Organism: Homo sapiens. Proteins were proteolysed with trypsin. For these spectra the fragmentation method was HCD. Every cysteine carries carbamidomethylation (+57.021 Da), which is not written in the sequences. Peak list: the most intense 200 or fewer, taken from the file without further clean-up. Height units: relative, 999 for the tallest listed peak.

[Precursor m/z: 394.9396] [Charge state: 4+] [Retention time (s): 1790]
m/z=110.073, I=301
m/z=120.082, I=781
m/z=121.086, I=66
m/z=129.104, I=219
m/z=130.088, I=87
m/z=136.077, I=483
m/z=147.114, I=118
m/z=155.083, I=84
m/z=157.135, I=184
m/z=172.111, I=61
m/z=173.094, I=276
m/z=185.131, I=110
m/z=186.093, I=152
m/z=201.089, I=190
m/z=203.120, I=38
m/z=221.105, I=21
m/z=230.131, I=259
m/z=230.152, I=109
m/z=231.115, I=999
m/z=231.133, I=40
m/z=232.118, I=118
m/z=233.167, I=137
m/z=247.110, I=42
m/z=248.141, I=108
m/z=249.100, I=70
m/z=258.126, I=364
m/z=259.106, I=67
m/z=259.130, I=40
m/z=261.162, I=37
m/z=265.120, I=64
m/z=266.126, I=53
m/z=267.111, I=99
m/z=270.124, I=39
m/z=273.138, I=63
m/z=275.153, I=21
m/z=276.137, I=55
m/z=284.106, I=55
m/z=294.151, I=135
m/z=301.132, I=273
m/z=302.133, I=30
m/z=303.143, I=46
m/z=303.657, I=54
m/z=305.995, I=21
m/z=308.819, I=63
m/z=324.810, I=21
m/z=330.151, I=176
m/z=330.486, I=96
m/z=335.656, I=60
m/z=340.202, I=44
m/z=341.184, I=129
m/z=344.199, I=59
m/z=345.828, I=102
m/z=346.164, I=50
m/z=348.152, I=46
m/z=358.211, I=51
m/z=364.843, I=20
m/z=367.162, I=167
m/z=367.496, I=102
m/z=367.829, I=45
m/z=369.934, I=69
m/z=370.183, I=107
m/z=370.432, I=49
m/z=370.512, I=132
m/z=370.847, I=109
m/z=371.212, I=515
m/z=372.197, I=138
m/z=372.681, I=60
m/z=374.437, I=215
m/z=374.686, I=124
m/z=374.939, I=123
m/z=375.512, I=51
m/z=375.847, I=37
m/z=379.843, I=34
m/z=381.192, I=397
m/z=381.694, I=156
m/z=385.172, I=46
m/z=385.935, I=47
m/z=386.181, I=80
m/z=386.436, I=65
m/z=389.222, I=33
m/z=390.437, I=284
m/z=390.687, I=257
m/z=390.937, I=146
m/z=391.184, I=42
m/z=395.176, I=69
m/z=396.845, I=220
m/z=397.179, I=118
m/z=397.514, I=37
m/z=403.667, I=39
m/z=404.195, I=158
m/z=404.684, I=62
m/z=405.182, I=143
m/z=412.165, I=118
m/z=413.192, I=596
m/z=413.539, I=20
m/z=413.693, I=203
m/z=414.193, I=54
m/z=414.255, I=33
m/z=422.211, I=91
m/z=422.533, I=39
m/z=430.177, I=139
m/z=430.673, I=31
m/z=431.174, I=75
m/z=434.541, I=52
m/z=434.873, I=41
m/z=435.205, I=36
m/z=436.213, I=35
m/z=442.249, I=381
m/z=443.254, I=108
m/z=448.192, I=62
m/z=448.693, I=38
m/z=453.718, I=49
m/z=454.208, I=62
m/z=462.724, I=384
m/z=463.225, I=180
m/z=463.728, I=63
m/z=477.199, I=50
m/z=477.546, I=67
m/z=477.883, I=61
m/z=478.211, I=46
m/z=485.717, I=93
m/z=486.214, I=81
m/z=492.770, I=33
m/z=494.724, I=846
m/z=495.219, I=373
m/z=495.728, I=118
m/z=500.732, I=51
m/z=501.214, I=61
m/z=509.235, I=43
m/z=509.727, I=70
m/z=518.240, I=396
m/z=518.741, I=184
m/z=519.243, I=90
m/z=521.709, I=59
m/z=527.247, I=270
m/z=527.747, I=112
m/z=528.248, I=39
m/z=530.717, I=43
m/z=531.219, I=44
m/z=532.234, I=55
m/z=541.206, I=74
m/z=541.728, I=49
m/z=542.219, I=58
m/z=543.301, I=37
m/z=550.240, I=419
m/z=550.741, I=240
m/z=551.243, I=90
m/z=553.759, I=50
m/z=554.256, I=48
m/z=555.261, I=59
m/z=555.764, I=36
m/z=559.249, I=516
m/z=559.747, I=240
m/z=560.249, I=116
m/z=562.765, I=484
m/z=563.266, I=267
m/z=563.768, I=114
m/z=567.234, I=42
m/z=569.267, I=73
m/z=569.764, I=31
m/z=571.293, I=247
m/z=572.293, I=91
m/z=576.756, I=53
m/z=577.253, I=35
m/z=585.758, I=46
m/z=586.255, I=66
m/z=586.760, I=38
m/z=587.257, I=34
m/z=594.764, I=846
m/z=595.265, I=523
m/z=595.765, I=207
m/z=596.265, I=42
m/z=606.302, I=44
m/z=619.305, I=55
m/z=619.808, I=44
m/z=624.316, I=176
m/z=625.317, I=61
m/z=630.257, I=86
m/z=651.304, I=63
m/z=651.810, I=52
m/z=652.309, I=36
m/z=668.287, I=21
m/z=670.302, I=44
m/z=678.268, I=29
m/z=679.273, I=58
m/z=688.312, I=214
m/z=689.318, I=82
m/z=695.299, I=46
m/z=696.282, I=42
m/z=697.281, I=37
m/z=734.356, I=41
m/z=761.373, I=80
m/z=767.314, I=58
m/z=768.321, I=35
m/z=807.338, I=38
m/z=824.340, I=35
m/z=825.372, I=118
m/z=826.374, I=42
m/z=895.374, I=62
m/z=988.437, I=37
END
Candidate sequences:
1. QFLAEYHEHQM[Oxidation]K (99%)
Calculated monoisotopic mass: 1575.7140 Da
Cleavages seen: 9 of 11
Organism: Homo sapiens
Ions assigned: 147.11 is y1+, 294.15 is y2+, 422.21 is y3+, 688.31 is y5+, 825.37 is y6+, 413.19 is y6++, 988.44 is y7+, 494.72 is y7++, 330.15 is y7+++, 559.25 is y8++, 594.76 is y9++, 396.85 is y9+++, 651.30 is y10++, 434.54 is y10+++, 276.14 is b2+, 389.22 is b3+, 477.55 is b11+++, 129.10 is y1-H2O+, 130.09 is y1-NH3+, 230.15 is y2-CH4SO+, 358.21 is y3-CH4SO+, 405.18 is y3-NH3+, 624.32 is y5-CH4SO+, 670.30 is y5-H2O+, 335.66 is y5-H2O++, 761.37 is y6-CH4SO+, 381.19 is y6-CH4SO++, 462.72 is y7-CH4SO++, 485.72 is y7-H2O++, 527.25 is y8-CH4SO++, 550.24 is y8-H2O++, 562.77 is y9-CH4SO++, 585.76 is y9-H2O++, 586.26 is y9-NH3++, 619.31 is y10-CH4SO++, 258.13 is b2-H2O+, 371.21 is b3-H2O+, 372.20 is b3-NH3+, 442.25 is b4-H2O+, 571.29 is b5-H2O+, 734.36 is b6-H2O+, 500.73 is b8-H2O++, 569.27 is b9-H2O++, 248.14 is a2+, 390.44 is parent-H2O++++, 390.69 is parent-NH3++++, 157.14 is internal-LA-CO, 173.09 is internal-AE-CO, 185.13 is internal-LA, 201.09 is internal-AE, 233.17 is internal-FL-CO, 249.10 is internal-HE-H2O, 261.16 is internal-FL, 266.13 is internal-HQ, 267.11 is internal-HE, 273.14 is internal-YH-CO, 301.13 is internal-YH, 412.17 is internal-EYH-H2O, 430.18 is internal-EYH, 501.21 is internal-AEYH, 532.23 is internal-HEHQ, 567.23 is internal-YHEH, 110.07 is imm. H, 120.08 is imm. F, 136.08 is imm. Y, 121.09 is imm. F isotope, 259.13 is b2-H2O+ isotope, 302.13 is internal-YH isotope, 330.49 is y7+++ isotope, 381.69 is y6-CH4SO++ isotope, 390.94 is parent-NH3++++ isotope, 397.18 is y9+++ isotope, 397.51 is y9+++ 2nd isotope, 413.69 is y6++ isotope, 414.19 is y6++ 2nd isotope, 434.87 is y10+++ isotope, 435.21 is y10+++ 2nd isotope, 443.25 is b4-H2O+ isotope, 463.23 is y7-CH4SO++ isotope, 463.73 is y7-CH4SO++ 2nd isotope, 477.88 is b11+++ isotope, 486.21 is y7-H2O++ isotope, 527.75 is y8-CH4SO++ isotope, 528.25 is y8-CH4SO++ 2nd isotope, 550.74 is y8-H2O++ isotope, 551.24 is y8-H2O++ 2nd isotope, 559.75 is y8++ isotope, 560.25 is y8++ 2nd isotope, 563.27 is y9-CH4SO++ isotope, 563.77 is y9-CH4SO++ 2nd isotope, 569.76 is b9-H2O++ isotope, 572.29 is b5-H2O+ isotope, 586.76 is y9-NH3++ isotope, 587.26 is y9-NH3++ 2nd isotope, 595.27 is y9++ isotope, 595.77 is y9++ 2nd isotope, 596.27 is y9++ 3rd isotope, 619.81 is y10-CH4SO++ isotope, 625.32 is y5-CH4SO+ isotope, 651.81 is y10++ isotope, 652.31 is y10++ 2nd isotope, 689.32 is y5+ isotope, 826.37 is y6+ isotope